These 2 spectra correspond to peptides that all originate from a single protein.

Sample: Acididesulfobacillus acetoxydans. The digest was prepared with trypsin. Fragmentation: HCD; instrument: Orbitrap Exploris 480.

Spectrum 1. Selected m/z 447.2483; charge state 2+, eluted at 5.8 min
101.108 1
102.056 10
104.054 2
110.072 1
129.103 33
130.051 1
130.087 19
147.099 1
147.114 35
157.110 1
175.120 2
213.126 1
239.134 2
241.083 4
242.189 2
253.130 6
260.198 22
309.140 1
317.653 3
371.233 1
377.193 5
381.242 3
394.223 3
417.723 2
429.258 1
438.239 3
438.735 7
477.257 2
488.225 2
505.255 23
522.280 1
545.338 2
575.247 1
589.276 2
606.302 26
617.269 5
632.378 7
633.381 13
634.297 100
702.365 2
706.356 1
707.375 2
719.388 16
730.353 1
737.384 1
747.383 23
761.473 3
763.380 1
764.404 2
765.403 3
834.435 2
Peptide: RGYQEIK (95%)
Ions assigned:
147.114 y1
260.198 y2
737.384 y6
377.193 b3
505.255 b4
253.130 b4++
634.297 b5
317.653 b5++
747.383 b6
129.103 y1-H2O
130.087 y1-NH3
242.189 y2-H2O
371.233 y3-H2O
488.225 b4-NH3
617.269 b5-NH3
309.140 b5-NH3++
730.353 b6-NH3
477.257 a4
606.302 a5
719.388 a6
438.239 precursor-H2O++
438.735 precursor-NH3++
101.108 imm(K)
102.056 imm(E)

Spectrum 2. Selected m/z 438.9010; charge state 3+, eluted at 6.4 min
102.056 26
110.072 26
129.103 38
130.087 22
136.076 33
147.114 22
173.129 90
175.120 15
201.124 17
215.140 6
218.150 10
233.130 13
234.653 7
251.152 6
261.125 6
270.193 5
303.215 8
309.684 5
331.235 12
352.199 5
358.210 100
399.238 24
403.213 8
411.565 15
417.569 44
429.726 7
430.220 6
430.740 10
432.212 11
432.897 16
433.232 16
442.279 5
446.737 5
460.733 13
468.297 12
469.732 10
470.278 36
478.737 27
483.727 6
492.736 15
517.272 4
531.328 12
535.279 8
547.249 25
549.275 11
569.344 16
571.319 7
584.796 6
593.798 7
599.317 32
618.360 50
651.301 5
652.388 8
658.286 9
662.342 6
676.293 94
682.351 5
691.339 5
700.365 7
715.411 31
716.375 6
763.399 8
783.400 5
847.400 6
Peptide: RLEAEM[+15.9949]THLAK (99%)
Ions assigned:
147.114 y1
218.150 y2
331.235 y3
468.297 y4
234.653 y4++
569.344 y5
716.375 y6
270.193 b2
399.238 b3
470.278 b4
599.317 b5
847.400 b7
492.736 b8++
549.275 b9++
584.796 b10++
129.103 y1-H2O
130.087 y1-NH3
201.124 y2-NH3
682.351 b6-CH4SO
783.400 b7-CH4SO
483.727 b8-H2O++
442.279 a4
571.319 a5
417.569 precursor-CH4SO+++
432.897 precursor-H2O+++
433.232 precursor-NH3+++
352.199 int THL
102.056 imm(E)
110.072 imm(H)

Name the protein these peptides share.
Threonine--tRNA ligase (thrS, A0A8S0Y1T8).

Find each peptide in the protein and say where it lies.
RLEAEMTHLAK (119-129), RGYQEIK (287-293).

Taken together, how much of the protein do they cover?
18 out of 644 residues (3%).